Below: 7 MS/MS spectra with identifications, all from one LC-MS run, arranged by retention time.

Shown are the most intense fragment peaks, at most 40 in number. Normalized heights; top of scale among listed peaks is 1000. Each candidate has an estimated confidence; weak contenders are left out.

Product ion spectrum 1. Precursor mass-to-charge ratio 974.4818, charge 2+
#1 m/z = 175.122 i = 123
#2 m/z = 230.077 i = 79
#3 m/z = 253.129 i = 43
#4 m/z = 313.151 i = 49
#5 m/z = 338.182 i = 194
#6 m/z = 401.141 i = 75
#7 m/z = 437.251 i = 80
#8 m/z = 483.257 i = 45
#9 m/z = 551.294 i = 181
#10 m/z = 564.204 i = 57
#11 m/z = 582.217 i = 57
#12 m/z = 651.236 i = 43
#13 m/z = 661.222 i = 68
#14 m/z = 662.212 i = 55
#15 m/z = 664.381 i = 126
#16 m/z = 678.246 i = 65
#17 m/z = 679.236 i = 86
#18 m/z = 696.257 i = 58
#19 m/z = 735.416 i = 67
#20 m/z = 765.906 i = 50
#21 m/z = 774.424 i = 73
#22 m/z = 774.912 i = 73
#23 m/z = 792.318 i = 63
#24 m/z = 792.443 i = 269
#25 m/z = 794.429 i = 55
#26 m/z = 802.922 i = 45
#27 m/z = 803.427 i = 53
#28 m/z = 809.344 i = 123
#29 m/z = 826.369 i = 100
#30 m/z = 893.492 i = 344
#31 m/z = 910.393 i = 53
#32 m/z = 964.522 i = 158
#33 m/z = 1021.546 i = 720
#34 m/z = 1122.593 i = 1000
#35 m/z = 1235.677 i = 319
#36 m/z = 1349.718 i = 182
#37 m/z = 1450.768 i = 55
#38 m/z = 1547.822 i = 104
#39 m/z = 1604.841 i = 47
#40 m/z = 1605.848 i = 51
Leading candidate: DNNGPTNLTGATGALNVYR, probability 99%
Modified residues: none; Theoretical neutral mass: 1946.9446 Da
Peak identities:
m/z 175.12: y1
m/z 230.08: b2
m/z 313.15: int PTN
m/z 338.18: y2
m/z 401.14: b4
m/z 437.25: y3
m/z 551.29: y4
m/z 582.22: b6-NH3
m/z 664.38: y5
m/z 696.26: b7-NH3
m/z 735.42: y6
m/z 765.91: y15-NH3++
m/z 792.44: y7
m/z 802.92: y16++
m/z 803.43: y16++ M+1
m/z 809.34: b8-NH3
m/z 826.37: b8
m/z 893.49: y8
m/z 910.39: b9-NH3
m/z 964.52: y9
m/z 1021.55: y10
m/z 1122.59: y11
m/z 1235.68: y12
m/z 1349.72: y13
m/z 1450.77: y14
m/z 1547.82: y15
m/z 1604.84: y16
m/z 1605.85: y16 M+1

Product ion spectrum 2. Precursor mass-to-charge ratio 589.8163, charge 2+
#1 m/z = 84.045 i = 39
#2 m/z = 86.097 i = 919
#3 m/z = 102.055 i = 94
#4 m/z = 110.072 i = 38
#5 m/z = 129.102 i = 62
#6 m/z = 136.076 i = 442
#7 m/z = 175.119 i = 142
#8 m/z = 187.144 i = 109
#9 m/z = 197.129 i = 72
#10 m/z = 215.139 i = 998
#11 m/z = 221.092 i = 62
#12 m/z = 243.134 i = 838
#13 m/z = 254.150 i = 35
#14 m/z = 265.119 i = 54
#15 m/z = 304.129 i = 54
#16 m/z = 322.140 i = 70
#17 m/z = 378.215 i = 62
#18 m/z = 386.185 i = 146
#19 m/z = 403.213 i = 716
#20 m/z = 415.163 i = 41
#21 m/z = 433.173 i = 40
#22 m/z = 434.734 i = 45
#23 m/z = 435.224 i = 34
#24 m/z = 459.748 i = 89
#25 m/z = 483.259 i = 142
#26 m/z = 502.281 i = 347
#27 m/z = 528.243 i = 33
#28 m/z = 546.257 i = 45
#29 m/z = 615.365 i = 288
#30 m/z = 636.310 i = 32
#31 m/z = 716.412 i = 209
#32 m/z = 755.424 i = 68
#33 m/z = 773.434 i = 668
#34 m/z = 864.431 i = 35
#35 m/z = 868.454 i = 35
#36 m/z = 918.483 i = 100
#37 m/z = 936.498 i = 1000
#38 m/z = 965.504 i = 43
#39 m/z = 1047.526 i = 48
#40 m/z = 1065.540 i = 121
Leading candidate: LEYGTLVPMR, probability 99%
Modified residues: none; Theoretical neutral mass: 1177.6165 Da
Peak identities:
m/z 84.05: imm E-H2O
m/z 86.10: imm L/I
m/z 102.06: imm E
m/z 136.08: imm Y
m/z 175.12: y1
m/z 197.13: int VP
m/z 215.14: a2
m/z 221.09: int YG
m/z 243.13: b2
m/z 304.13: int YGT-H2O
m/z 322.14: int YGT
m/z 386.19: y3-NH3
m/z 403.21: y3
m/z 435.22: int YGTL
m/z 459.75: y8-H2O++
m/z 502.28: y4
m/z 546.26: b5-H2O
m/z 615.37: y5
m/z 716.41: y6
m/z 755.42: y7-H2O
m/z 773.43: y7
m/z 918.48: y8-H2O
m/z 936.50: y8
m/z 1047.53: y9-H2O
m/z 1065.54: y9

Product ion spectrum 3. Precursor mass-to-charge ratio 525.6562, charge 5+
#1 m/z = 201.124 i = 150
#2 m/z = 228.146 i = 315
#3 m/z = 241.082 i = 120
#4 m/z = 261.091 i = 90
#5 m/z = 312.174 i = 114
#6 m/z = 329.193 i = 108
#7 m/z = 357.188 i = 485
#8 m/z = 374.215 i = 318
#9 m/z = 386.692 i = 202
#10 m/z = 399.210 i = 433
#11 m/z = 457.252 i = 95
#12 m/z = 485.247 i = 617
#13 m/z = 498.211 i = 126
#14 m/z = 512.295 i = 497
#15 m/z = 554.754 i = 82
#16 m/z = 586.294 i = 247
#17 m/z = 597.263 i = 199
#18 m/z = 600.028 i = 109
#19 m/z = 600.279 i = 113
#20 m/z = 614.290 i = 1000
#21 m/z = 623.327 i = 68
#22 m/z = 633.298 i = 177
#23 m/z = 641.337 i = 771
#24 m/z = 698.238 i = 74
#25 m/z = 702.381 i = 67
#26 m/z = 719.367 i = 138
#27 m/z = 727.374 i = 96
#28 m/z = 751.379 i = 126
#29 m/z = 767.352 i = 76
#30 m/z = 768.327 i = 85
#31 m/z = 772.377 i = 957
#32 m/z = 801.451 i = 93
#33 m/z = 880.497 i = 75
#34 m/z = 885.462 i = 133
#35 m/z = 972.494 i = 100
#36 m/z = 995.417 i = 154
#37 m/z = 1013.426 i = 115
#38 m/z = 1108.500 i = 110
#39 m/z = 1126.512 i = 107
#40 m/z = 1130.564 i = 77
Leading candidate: RAEQELC[Carbamidomethyl]NWHGIGTSIMEISHR, probability 99%
Modified residues: carbamidomethylation on C7; Theoretical neutral mass: 2623.2384 Da
Peak identities:
m/z 201.12: int SI
m/z 228.15: b2
m/z 261.09: int ME
m/z 312.17: y2
m/z 329.19: a3
m/z 357.19: b3
m/z 386.69: y6++
m/z 399.21: y3
m/z 457.25: a4
m/z 485.25: b4
m/z 512.30: y4
m/z 586.29: a5
m/z 597.26: b5-NH3
m/z 614.29: b5
m/z 623.33: y5-H2O
m/z 633.30: y16+++
m/z 641.34: y5
m/z 719.37: y13++
m/z 727.37: b6
m/z 767.35: b13-H2O++
m/z 772.38: y6
m/z 885.46: y7
m/z 972.49: y8
m/z 1130.56: y10

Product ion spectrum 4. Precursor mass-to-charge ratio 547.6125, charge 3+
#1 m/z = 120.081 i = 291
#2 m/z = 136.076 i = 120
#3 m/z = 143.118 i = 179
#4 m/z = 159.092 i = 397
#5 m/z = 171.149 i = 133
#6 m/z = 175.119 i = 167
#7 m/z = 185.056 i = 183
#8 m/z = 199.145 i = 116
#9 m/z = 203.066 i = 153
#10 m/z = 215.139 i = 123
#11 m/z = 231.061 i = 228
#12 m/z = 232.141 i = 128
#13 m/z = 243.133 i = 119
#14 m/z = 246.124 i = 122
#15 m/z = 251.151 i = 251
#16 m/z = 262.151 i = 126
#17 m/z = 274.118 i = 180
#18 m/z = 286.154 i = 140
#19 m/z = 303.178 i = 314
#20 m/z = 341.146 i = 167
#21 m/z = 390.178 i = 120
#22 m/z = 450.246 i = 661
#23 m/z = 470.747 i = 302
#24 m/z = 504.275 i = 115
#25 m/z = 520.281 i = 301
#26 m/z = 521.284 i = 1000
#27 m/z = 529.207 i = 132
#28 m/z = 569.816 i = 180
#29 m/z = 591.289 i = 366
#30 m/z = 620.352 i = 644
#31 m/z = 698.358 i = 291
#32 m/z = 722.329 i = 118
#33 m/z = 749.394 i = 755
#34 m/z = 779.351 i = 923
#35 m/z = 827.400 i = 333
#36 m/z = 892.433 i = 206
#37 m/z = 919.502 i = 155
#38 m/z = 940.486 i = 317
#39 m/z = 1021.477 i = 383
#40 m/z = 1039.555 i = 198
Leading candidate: HLPQDMGIEVAFAGR, probability 99%
Modified residues: none; Theoretical neutral mass: 1639.8141 Da
Peak identities:
m/z 120.08: imm F
m/z 175.12: y1
m/z 215.14: int IE-CO
m/z 232.14: y2
m/z 243.13: int IE
m/z 251.15: b2
m/z 286.15: y3-NH3
m/z 303.18: y3
m/z 341.15: int PQD
m/z 390.18: b7++
m/z 450.25: y4
m/z 521.28: y5
m/z 529.21: int PQDMG
m/z 591.29: b5
m/z 620.35: y6
m/z 722.33: b6
m/z 749.39: y7
m/z 779.35: b7
m/z 892.43: b8
m/z 919.50: y9
m/z 1021.48: b9
Probably co-isolated: DDSWVVLEGHIESR, 3+, precursor 547.93. Ions: b2 231.06, y2 262.15, y4 504.28, y6 698.36, y7 827.40, y8 940.49, y9 1039.56

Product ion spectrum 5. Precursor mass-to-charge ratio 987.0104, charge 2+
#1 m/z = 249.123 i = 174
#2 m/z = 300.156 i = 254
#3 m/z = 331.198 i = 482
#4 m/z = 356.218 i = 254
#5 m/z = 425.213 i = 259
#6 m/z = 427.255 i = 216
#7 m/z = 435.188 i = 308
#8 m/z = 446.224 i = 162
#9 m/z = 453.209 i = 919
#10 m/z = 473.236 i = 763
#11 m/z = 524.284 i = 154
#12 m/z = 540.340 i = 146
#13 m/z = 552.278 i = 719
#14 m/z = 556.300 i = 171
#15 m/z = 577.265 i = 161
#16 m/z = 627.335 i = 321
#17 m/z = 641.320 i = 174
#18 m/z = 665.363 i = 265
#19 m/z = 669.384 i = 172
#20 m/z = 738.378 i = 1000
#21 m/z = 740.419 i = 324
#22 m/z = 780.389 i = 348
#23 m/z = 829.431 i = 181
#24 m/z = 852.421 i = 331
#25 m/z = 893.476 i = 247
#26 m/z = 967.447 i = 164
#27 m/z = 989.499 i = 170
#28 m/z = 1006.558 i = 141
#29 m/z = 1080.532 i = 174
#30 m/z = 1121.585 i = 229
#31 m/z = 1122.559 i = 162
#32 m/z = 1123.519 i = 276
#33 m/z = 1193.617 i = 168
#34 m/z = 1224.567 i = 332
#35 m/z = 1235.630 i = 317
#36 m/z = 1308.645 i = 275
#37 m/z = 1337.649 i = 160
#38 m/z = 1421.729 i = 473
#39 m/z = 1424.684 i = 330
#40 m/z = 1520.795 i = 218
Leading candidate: DSLHVLDLLDNPPAPNDK, probability 90%
Modified residues: none; Theoretical neutral mass: 1971.9902 Da
Peak identities:
m/z 425.21: a4
m/z 453.21: b4
m/z 473.24: y4
m/z 524.28: a5
m/z 552.28: b5
m/z 641.32: y6
m/z 665.36: b6
m/z 738.38: y7
m/z 780.39: b7
m/z 829.43: y15++
m/z 852.42: y8
m/z 893.48: b8
m/z 967.45: y9
m/z 1006.56: b9
m/z 1080.53: y10
m/z 1121.59: b10
m/z 1193.62: y11
m/z 1235.63: b11
m/z 1308.65: y12
m/z 1421.73: y13
m/z 1520.80: y14
Probably co-isolated: FTGEISLTGQNFVMDPSK, 2+, precursor 985.98. Ions: b2 249.12, y3 331.20, b4 435.19, y4 446.22, y5 577.27

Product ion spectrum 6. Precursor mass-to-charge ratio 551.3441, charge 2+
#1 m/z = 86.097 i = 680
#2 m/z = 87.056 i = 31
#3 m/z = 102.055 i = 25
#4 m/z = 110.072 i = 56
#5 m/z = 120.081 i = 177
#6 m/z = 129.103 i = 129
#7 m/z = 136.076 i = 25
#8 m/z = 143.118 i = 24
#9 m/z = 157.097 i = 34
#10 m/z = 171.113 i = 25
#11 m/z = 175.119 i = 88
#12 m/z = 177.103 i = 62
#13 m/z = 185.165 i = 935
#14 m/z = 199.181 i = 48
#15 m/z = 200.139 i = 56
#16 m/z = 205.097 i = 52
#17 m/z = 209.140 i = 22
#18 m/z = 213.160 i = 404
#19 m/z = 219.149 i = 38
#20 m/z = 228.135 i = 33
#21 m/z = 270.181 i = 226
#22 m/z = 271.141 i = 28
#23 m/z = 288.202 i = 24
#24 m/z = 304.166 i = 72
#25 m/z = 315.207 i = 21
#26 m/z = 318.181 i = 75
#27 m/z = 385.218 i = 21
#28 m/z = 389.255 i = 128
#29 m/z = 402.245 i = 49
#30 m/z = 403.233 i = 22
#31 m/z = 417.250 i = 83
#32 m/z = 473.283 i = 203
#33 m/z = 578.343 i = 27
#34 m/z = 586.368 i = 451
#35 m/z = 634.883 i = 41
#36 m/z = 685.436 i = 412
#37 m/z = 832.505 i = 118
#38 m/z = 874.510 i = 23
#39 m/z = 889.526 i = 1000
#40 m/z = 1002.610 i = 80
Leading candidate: VLGFVLANIR, probability 99%
Modified residues: none; Theoretical neutral mass: 1100.6706 Da
Peak identities:
m/z 86.10: imm L/I
m/z 87.06: imm N
m/z 120.08: imm F
m/z 143.12: int LG-CO
m/z 171.11: int LG
m/z 175.12: y1
m/z 177.10: int GF-CO
m/z 185.17: a2
m/z 200.14: int NI-CO
m/z 205.10: int GF
m/z 213.16: b2
m/z 228.14: int NI
m/z 270.18: b3
m/z 288.20: y2
m/z 304.17: int GFV
m/z 318.18: int LGF
m/z 385.22: y3-NH3
m/z 389.26: a4
m/z 402.25: y3
m/z 417.25: b4
m/z 473.28: y4
m/z 586.37: y5
m/z 685.44: y6
m/z 832.51: y7
m/z 889.53: y8
m/z 1002.61: y9

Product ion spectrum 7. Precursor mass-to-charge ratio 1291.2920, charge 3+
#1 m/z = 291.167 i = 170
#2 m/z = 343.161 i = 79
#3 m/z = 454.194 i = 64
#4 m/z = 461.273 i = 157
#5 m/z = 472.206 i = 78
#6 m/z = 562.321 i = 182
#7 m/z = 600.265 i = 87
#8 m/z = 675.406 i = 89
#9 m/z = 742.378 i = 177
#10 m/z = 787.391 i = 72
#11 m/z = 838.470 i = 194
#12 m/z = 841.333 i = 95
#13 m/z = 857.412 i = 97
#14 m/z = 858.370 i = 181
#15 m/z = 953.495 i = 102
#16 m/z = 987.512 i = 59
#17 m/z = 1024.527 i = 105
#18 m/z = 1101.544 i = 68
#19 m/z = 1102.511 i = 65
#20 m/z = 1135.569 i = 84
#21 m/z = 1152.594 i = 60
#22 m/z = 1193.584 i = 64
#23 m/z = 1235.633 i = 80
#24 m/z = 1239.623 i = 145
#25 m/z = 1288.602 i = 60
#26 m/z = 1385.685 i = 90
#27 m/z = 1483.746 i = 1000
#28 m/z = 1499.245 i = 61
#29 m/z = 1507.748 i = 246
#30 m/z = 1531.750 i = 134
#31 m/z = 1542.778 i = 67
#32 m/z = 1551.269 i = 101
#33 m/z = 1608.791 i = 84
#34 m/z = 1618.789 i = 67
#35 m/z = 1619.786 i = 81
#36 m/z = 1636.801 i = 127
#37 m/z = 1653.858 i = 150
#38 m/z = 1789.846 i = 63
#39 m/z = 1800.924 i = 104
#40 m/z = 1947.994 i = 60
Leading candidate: GVADEQGNSPFWNSLGQHFFGIPFSQADYLTGIGSK, probability 90%
Modified residues: none; Theoretical neutral mass: 3870.8278 Da
Peak identities:
m/z 291.17: y3
m/z 343.16: b4
m/z 454.19: b5-H2O
m/z 461.27: y5
m/z 472.21: b5
m/z 562.32: y6
m/z 600.27: b6
m/z 675.41: y7
m/z 742.38: y14++
m/z 838.47: y8
m/z 841.33: b9-NH3
m/z 858.37: b9
m/z 953.50: y9
m/z 1024.53: y10
m/z 1135.57: y21++
m/z 1152.59: y11
m/z 1235.63: y23++
m/z 1239.62: y12
m/z 1385.69: y25++
m/z 1483.75: y14
m/z 1499.25: y27-NH3++
m/z 1507.75: y27++
m/z 1551.27: y28++
m/z 1636.80: y30++
m/z 1653.86: y16
m/z 1800.92: y17
m/z 1947.99: y18

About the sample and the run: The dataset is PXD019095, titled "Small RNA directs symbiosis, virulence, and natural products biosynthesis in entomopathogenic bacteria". Species sampled: Photorhabdus laumondii. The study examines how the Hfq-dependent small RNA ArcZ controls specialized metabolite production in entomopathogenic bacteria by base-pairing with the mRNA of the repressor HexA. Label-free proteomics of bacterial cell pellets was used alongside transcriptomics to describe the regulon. Cell pellets lysed in deoxycholate buffer, reduced with TCEP, alkylated with chloroacetamide, trypsin digested, desalted on C18 spin columns; nanoLC C18 30 min gradient on Q Exactive Plus, label-free quantification. Proteolysis was carried out with trypsin.